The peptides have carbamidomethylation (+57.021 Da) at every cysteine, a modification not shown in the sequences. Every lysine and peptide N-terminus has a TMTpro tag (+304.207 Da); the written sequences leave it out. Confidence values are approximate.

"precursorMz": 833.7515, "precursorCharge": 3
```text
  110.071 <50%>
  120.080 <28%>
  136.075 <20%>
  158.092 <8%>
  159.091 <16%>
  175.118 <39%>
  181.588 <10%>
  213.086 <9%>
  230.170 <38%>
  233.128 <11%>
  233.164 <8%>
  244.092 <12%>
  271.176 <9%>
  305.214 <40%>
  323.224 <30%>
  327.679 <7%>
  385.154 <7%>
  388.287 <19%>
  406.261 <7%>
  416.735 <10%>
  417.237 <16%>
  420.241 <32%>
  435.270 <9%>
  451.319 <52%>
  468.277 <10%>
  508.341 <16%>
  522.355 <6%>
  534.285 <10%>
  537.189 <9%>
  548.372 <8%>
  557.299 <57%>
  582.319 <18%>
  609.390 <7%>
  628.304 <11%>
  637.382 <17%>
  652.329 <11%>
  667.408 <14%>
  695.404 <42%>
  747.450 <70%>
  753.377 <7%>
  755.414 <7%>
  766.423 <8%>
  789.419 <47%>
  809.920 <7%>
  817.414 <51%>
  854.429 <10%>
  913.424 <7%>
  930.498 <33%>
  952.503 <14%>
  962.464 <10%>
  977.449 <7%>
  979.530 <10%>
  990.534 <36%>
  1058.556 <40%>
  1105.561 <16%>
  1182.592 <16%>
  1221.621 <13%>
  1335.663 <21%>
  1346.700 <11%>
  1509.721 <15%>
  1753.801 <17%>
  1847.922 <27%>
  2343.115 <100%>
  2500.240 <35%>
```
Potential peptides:
- MTDTERDQIDQDAQIFIR: 0.90
Modified residues: only the fixed ones | Cleavages seen: 8 of 17 | Source protein: Syntaxin-18 (Stx18, Q8VDS8) | Order not shown by the fragments: M1-D3, E5-D7, Q8-I9, Q11-D12, A13-I15, F16-I17
Identified fragments: y1 +R = 175.118; y3 +FI = 435.270; y6 +AQI = 747.450; y8 +QD = 990.534; y9 +D = 1105.561; y11 +QI = 1346.700; y15 = 1847.922; b3 +MTD = 652.329; b4 +T = 753.377; b10 = 1509.721; y1-17 = 158.092; y2-17 = 271.176; Imm-F = 120.080; whole tag = 305.214
Apparently also in the isolation window: DHPYIQYNVLWEEGK (3+, m/z 833.78): y1 = 451.319; y2 = 508.341; b2 = 557.299; y3 = 637.382; y4 = 766.423; b4 = 817.414; b5 = 930.498; y5 = 952.503; b6 = 1058.556; b7 = 1221.621; b8 = 1335.663

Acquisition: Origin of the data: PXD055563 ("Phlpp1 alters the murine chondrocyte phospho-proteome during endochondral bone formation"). Organism(s): Mus musculus. Sample details: material: chondrocytes; extract: total protein (unenriched); fraction: 03. Digestion: trypsin. The spectra were recorded on Orbitrap Fusion Lumos.